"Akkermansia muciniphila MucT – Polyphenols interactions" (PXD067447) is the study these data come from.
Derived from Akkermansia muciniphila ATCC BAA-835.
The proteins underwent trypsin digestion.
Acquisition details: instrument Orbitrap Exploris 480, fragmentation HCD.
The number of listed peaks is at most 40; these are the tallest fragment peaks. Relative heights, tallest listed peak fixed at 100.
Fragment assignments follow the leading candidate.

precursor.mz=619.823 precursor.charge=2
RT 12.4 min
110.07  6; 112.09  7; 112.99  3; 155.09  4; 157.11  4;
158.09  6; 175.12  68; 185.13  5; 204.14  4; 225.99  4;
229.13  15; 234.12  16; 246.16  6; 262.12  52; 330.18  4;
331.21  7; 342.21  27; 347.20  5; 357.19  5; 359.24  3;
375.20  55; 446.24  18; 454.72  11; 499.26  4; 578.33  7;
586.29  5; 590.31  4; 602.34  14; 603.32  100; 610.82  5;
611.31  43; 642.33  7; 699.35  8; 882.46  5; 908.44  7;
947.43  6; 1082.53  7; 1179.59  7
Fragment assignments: 110.07 imm(H), 112.09 imm(R-NH3), 157.11 y1-H2O, 158.09 y1-NH3, 175.12 y1, 331.21 y3, 357.19 b3, 454.72 b7(2+), 610.82 p-H2O(2+), 611.31 p-NH3(2+), 642.33 b5, 882.46 y7, 908.44 b7, 1082.53 y9
Assignment: RAEWVHEVGR (confidence 99%)
Calculated monoisotopic mass: 1237.6316 Da
Bond coverage: 5 of 9
From protein: Bifunctional chorismate mutase/prephenate dehydratase (Amuc_0009, B2UL67)
Position in protein: 52-61
Taxon: Akkermansia muciniphila
Precursor neutral mass: 1237.631 Da
Order taken from the database: A2-E3, W4-V5, H6-E7, V8-G9